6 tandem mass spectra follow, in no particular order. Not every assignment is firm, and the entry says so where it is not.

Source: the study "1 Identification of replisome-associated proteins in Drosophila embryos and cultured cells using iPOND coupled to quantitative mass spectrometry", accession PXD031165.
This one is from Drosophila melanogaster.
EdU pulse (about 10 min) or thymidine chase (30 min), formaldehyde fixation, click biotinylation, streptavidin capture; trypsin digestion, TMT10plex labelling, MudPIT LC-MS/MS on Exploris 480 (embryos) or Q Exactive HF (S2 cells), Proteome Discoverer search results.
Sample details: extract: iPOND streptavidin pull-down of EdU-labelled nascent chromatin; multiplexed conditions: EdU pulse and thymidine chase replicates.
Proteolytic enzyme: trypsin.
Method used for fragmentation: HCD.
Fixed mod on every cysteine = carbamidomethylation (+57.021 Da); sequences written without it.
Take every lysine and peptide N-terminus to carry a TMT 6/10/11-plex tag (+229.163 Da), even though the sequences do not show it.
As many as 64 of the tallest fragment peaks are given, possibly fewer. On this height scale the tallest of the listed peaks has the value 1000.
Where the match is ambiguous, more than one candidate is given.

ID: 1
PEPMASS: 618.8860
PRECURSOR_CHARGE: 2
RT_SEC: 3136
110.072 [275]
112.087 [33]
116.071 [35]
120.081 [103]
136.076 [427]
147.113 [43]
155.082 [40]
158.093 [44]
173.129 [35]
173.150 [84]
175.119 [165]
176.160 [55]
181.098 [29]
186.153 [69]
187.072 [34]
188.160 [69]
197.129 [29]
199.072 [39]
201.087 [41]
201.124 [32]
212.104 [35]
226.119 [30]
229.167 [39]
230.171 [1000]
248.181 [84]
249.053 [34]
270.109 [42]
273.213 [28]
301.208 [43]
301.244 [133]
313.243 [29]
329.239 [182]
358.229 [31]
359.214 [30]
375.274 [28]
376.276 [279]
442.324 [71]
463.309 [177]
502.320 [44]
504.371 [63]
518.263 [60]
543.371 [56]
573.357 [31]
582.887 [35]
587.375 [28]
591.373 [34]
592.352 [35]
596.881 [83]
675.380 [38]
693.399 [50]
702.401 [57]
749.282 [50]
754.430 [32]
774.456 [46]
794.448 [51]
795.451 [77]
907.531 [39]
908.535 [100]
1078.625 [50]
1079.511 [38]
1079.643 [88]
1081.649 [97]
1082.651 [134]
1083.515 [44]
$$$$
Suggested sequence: VLTTESK isolated at M+1 (confidence 99%)
Labelled peaks:
cleaved tag: 230.171
a1: 301.244
b1: 329.239
y1: 376.276
b2: 442.324
y2: 463.309
b3: 543.371
y3: 592.352
y4: 693.399
y5: 794.448
y5+i: 795.451
y6: 907.531
y6+i: 908.535

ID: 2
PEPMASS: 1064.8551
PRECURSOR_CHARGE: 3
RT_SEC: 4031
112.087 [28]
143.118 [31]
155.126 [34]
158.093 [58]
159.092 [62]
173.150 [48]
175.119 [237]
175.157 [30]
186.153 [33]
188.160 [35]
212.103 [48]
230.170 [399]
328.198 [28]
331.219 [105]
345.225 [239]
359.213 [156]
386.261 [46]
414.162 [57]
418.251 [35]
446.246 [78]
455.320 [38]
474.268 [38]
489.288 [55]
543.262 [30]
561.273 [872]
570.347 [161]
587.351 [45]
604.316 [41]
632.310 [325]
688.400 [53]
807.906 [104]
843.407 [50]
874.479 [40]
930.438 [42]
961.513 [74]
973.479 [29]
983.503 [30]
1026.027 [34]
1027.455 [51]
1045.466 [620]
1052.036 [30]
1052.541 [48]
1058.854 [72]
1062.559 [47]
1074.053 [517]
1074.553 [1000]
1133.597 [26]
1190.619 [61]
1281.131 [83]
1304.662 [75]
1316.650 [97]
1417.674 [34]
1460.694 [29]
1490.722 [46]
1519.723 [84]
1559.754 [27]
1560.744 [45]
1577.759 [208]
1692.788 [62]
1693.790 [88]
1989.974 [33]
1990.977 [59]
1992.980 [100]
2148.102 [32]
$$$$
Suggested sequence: ESDAPNSDPKDSGENGATSWTLEGLR isolated at M+1 (confidence 99%)
Labelled peaks:
R-NH3 immonium: 112.087
y1-NH3: 158.093
W immonium: 159.092
y1: 175.119
internal PN: 212.103
cleaved tag: 230.170
y3-NH3: 328.198
a1: 331.219
y3: 345.225
b1: 359.213
internal PNSD: 414.162
a2: 418.251
b2: 446.246
internal PK: 455.320
y4: 474.268
b3-H2O: 543.262
b3: 561.273
internal DPK: 570.347
y5: 587.351
a4: 604.316
b4: 632.310
y6: 688.400
b11^2: 807.906
b6: 843.407
y7: 874.479
b7: 930.438
y8: 961.513
b8-H2O: 1027.455
b8: 1045.466
parent-NH3^3: 1058.854
y9: 1062.559
y18^2: 1074.053
y18^2+i: 1074.553
y10: 1133.597
y11: 1190.619
y12: 1304.662
y14: 1490.722
y15-H2O: 1559.754
y15-NH3: 1560.744
y15: 1577.759
y16: 1692.788
y16+i: 1693.790

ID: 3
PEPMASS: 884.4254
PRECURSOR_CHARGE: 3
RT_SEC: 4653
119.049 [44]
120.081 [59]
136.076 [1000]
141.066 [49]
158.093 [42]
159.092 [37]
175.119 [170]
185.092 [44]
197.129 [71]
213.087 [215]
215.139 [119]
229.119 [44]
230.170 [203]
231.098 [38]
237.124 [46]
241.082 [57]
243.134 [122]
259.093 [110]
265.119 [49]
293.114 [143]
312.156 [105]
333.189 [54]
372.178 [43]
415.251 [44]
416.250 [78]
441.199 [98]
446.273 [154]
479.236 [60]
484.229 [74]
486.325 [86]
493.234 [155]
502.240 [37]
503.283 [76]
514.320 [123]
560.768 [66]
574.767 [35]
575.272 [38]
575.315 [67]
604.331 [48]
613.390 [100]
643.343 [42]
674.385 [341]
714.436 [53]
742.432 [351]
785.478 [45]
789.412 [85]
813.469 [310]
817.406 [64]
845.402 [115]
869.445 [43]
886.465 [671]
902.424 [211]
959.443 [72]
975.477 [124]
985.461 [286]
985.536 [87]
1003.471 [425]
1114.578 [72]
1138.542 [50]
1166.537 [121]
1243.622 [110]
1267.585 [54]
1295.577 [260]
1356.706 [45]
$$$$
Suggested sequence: WSTD(-18.01)GSGTYEIEEVPDVELGTR (confidence 75%) or WSTDGS(-18.01)GTYEIEEVPDVELGTR (confidence 10%)
Labelled peaks (first sequence):
Y immonium: 136.076
y1-NH3: 158.093
W immonium: 159.092
y1: 175.119
internal PD-CO: 185.092
internal VP: 197.129
internal PD: 213.087
internal EI-CO: 215.139
internal EV: 229.119
cleaved tag: 230.170
internal EE-CO: 231.098
internal TY-CO: 237.124
internal EE-H2O: 241.082
internal EI: 243.134
internal EE: 259.093
internal TY: 265.119
internal YE: 293.114
internal VPD: 312.156
y3: 333.189
internal EIE: 372.178
b1: 416.250
internal EVPD: 441.199
y4: 446.273
b2: 503.283
y5: 575.315
b3: 604.331
y6: 674.385
y7: 789.412
a6: 817.406
b6: 845.402
y8-NH3: 869.445
y8: 886.465
b7: 902.424
a8: 975.477
b8-H2O: 985.461
y9: 985.536
b8: 1003.471
y10: 1114.578
a9: 1138.542
b9: 1166.537
y11: 1243.622
a10: 1267.585
b10: 1295.577
y12: 1356.706

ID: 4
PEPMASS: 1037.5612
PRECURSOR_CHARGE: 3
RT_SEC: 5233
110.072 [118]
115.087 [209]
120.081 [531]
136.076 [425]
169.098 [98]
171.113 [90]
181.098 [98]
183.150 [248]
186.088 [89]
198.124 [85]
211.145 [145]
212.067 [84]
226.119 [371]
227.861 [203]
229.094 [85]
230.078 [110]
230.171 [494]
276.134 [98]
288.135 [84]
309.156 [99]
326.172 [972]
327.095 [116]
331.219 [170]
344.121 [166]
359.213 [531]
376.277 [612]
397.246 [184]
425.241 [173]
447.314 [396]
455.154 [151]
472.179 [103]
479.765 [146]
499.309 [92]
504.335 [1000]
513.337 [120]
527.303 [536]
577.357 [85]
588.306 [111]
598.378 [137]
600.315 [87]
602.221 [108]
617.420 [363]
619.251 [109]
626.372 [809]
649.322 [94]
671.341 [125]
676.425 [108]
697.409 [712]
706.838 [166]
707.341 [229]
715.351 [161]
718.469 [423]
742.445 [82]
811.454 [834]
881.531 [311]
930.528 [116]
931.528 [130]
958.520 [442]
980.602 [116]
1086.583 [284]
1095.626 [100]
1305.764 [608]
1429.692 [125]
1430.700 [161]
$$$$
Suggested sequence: EPAVANFQNNDVYIPLDVYTLGAK isolated at M+1 (confidence 99%)
Labelled peaks:
F immonium: 120.081
Y immonium: 136.076
internal PA: 169.098
internal AV: 171.113
internal IP-CO: 183.150
internal AN: 186.088
internal IP: 211.145
internal NN: 229.094
internal ND: 230.078
cleaved tag: 230.171
internal FQ: 276.134
internal PLD: 326.172
a1: 331.219
internal NND: 344.121
b1: 359.213
y1: 376.277
internal PLDV: 425.241
y2: 447.314
internal QNND: 472.179
a3: 499.309
y3: 504.335
b3: 527.303
internal PLDVY: 588.306
a4: 598.378
internal PAVANF: 600.315
y4: 617.420
b4: 626.372
b5: 697.409
y5: 718.469
b6: 811.454
y6: 881.531
a7: 930.528
a7+i: 931.528
b7: 958.520
y7: 980.602
b8: 1086.583
y8: 1095.626
y10: 1305.764
b11: 1429.692
b11+i: 1430.700

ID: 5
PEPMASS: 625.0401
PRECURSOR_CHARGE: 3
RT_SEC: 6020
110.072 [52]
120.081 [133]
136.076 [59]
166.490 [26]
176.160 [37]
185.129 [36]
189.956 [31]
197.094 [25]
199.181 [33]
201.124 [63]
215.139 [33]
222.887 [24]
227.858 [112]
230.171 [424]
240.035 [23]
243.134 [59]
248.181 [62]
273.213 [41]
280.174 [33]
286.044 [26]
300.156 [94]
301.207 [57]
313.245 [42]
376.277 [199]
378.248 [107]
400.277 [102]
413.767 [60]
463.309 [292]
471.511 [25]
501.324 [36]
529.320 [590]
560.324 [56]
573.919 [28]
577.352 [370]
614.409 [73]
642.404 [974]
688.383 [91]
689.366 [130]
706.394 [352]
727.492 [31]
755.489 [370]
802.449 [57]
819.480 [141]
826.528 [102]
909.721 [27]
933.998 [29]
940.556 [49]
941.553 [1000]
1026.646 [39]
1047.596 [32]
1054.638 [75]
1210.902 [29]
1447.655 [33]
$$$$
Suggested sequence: AVEILADIIQ(+0.98)NSK (confidence 99%)
Precursor error: +0.6 ppm
Labelled peaks:
internal LA: 185.129
internal EI-CO: 215.139
cleaved tag: 230.171
internal EI: 243.134
a1: 273.213
y3-H2O^2: 280.174
internal LAD: 300.156
b1: 301.207
y1: 376.277
b2: 400.277
y2: 463.309
a3: 501.324
b3: 529.320
y3-NH3: 560.324
y3: 577.352
a4: 614.409
b4: 642.404
y4-H2O: 688.383
y4-NH3: 689.366
y4: 706.394
a5: 727.492
b5: 755.489
y5-NH3: 802.449
y5: 819.480
b6: 826.528
b7: 941.553
a8: 1026.646
y7: 1047.596
b8: 1054.638

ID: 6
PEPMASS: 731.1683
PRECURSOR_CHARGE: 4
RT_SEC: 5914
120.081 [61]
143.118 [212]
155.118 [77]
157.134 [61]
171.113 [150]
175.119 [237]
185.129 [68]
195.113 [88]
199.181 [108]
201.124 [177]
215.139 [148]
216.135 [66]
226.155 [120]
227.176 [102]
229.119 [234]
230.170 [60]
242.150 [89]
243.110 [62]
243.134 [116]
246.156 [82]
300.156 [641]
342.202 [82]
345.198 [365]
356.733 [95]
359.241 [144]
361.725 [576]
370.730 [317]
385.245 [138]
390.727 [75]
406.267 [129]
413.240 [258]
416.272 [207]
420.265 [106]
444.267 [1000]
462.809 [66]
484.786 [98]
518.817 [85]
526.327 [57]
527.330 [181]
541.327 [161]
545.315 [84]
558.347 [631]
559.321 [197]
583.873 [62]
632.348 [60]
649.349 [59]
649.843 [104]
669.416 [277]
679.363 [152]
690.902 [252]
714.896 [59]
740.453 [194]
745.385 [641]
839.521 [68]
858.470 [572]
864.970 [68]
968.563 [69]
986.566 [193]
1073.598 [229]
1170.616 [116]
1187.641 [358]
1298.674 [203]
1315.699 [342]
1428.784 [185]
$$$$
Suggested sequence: unknown